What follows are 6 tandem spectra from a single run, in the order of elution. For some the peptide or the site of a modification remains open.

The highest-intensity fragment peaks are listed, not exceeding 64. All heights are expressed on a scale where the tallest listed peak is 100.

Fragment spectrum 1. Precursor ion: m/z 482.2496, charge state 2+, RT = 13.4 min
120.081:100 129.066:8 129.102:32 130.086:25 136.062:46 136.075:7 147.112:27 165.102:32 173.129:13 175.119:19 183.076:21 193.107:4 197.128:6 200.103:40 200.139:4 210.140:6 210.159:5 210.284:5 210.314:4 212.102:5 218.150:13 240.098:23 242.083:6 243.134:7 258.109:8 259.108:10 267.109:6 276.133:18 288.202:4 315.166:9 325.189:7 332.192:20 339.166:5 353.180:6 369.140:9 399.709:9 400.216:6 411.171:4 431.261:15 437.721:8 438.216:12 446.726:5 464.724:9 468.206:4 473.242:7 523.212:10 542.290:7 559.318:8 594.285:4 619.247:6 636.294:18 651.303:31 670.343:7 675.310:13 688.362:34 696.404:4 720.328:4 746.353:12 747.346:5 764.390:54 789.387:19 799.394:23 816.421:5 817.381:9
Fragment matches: 147.112: y1 +K, 218.150: y2 +A, 594.285: y6, 651.303: y7 +G, 764.390: y8 +L, 446.726: y9++ +Q, 200.103: b2 +AQ, 675.310: b7, 817.381: b9 +AA, 129.102: y1-H2O, 130.086: y1-NH3, 200.139: y2-H2O, 437.721: y9-H2O++, 438.216: y9-NH3++, 183.076: b2-NH3, 353.180: b4-NH3, 789.387: a9, 473.242: parent-H2O++, 212.102: int(GGP), 325.189: int(LGGP)
Candidates: {"AQLGGPEAAK + a sodium ion in place of a proton (+21.982 Da) (site open)": "high"}
Protein: Heat shock protein beta-1 (HSPB1, P04792)

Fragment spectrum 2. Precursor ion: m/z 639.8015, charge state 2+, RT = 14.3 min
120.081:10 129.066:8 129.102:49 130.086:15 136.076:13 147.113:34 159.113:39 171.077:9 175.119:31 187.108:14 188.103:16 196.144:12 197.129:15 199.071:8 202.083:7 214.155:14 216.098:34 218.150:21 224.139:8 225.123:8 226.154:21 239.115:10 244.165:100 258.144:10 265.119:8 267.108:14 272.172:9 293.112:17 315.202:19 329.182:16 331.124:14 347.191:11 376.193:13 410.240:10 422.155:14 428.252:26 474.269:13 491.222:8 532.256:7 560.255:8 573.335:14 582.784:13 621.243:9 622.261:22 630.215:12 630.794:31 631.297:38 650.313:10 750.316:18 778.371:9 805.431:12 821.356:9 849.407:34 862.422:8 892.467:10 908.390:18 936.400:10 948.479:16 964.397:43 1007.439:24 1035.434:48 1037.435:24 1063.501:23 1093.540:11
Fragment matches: 147.113: y1 +K, 244.165: y2 +P, 315.202: y3 +A, 650.313: y6 +SPE[+21.9819], 778.371: y7 +Q, 849.407: y8 +A, 948.479: y9 +V, 1063.501: y10 +D, 532.256: y10++, 582.784: y11++ +T, 216.098: b2 +NT, 331.124: b3 +D, 964.397: b9, 1035.434: b10 +A, 129.102: y1-H2O, 130.086: y1-NH3, 226.154: y2-H2O, 199.071: b2-NH3, 188.103: a2, 936.400: a9, 1007.439: a10, 630.794: parent-H2O++, 631.297: parent-H2O++ 13C
Candidates: {"NTDVAQSPEAPK and a sodium ion in place of a proton (+21.982 Da), position not fixed by the fragments": "high"}
Protein: Ribosome-binding protein 1 (RRBP1, Q9P2E9)

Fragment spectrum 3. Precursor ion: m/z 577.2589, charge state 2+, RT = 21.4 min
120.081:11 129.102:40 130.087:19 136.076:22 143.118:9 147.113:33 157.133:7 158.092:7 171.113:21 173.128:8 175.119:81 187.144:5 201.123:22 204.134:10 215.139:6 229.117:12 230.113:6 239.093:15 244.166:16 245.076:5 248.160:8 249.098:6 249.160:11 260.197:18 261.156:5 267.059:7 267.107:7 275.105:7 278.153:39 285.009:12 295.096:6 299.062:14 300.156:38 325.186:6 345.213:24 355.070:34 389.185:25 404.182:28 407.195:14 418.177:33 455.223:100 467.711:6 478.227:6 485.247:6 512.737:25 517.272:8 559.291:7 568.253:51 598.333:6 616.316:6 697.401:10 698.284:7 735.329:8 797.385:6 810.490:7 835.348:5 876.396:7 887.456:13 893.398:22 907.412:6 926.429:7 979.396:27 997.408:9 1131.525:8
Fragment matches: 175.119: y1 +R, 517.272: y4 +LND, 887.456: y7 +LQE, 267.059: b2 +E[+21.9819]D, 979.396: b8, 158.092: y1-NH3, 568.253: parent-H2O++
Candidates: {"EDLQELNDR plus a sodium ion in place of a proton (+21.982 Da), site not determined": "high"}
Protein: Prelamin-A/C (LMNA, P02545)

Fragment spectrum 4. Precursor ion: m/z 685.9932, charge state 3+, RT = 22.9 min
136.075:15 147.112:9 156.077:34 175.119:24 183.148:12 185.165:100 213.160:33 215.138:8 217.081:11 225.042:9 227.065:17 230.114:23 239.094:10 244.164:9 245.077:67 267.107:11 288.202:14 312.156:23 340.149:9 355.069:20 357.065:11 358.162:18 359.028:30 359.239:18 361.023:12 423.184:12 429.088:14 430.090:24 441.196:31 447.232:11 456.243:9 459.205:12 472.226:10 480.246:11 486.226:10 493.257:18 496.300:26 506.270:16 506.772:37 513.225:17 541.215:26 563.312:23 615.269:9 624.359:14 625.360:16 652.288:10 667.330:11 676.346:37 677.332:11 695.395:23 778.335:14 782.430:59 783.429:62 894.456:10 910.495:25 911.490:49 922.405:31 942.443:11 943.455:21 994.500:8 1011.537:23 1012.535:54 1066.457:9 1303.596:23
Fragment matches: 156.077: y1 +H, 486.226: y4 +TTQ, 615.269: y5 +E, 778.335: y6 +Y, 1303.596: y13, 652.288: y13++, 922.405: y18++, 213.160: b2 +LV, 267.107: y2-NH3, 459.205: y8-NH3++, 942.443: b19-NH3++, 185.165: a2, 136.075: Imm-Y
Candidates: {"LVSGMQHPGSAGGVYETTQH": "high"}
Formula: C87H134N26O30S; Calculated mass: 2054.9480 Da; Error: +4.8 ppm; Protein: Protein ERGIC-53 (LMAN1, P49257)

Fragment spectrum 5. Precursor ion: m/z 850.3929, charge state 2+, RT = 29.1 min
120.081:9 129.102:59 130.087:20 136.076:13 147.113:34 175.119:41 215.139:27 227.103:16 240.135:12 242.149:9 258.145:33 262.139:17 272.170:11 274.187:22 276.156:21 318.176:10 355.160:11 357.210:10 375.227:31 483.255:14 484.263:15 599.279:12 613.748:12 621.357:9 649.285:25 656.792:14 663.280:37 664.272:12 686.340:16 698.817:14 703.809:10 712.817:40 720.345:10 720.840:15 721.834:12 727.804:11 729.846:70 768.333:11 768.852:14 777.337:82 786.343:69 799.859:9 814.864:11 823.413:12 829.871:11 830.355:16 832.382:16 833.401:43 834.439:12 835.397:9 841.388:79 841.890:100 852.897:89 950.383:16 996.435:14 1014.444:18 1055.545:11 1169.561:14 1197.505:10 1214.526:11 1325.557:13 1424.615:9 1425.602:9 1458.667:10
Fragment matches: 147.113: y1 +K, 276.156: y2 +E, 375.227: y3 +V, 621.357: y5 +FV, 1014.444: y8 +PE[+37.9469]E, 1214.526: y10 +AE, 786.343: y13++ +VEE, 357.210: b3 +KVE, 686.340: b6 +EAE, 950.383: b8 +PE[+37.9469], 613.748: b10++ +EF, 1325.557: b11 +V, 663.280: b11++, 1424.615: b12 +V, 712.817: b12++, 777.337: b13++ +E, 129.102: y1-H2O, 130.087: y1-NH3, 258.145: y2-H2O, 996.435: y8-H2O, 1197.505: y10-NH3, 727.804: y12-H2O++, 703.809: b12-H2O++, 768.333: b13-H2O++, 841.388: parent-H2O++, 227.103: int(EP), 120.081: Imm-F, 841.890: parent-H2O++ 13C
Candidates: {"KVEEAEPEEFVVEK plus a calcium ion in place of two protons (+37.947 Da), site not determined": "high"}
Protein: Chromobox protein homolog 3 (CBX3, Q13185)

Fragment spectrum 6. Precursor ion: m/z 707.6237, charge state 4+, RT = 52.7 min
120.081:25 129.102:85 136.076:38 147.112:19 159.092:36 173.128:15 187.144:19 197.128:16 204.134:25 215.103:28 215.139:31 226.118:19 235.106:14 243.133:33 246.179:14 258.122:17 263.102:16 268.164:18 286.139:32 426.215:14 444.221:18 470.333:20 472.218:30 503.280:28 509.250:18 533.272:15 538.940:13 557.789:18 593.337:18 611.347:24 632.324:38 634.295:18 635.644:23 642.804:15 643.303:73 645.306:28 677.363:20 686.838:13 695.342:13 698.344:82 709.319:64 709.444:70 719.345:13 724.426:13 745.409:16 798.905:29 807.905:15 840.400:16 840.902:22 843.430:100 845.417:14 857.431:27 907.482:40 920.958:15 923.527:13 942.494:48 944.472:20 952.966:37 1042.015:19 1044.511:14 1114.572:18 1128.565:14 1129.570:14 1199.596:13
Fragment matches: 147.112: y1 +K, 204.134: y2 +G, 503.280: y5 +GLE, 632.324: y6 +E, 745.409: y7 +I, 1114.572: y11, 557.789: y11++, 952.966: y18++, 611.347: b7, 724.426: b8 +I, 923.527: b10 +QA, 807.905: b16++, 1042.015: b21++, 129.102: y1-H2O, 226.118: b3-NH3, 593.337: b7-H2O, 798.905: b16-H2O++, 268.164: int(PGL)
Candidates: {"GGKPGLTIQAPQLEVSVPSANIEGLEGK + a potassium ion in place of a proton (+37.956 Da) (site open)": "low"}

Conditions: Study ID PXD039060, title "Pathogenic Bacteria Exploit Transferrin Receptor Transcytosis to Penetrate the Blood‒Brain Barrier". The sample under study is from Homo sapiens. The study asks how meningitis-causing bacteria (NMEC, GBS and SPN) cross the blood-brain barrier, testing whether bacteria-containing vesicles fuse with transferrin receptor vesicles to allow transcytosis in human brain microvascular endothelial cells. Bacteria-containing vesicles were isolated magnetically from infected cells for proteomic analysis. The sample: strain: HBMEC (human brain microvascular endothelial cells). Digestion: trypsin. Data were collected with HCD fragmentation on Q Exactive HF.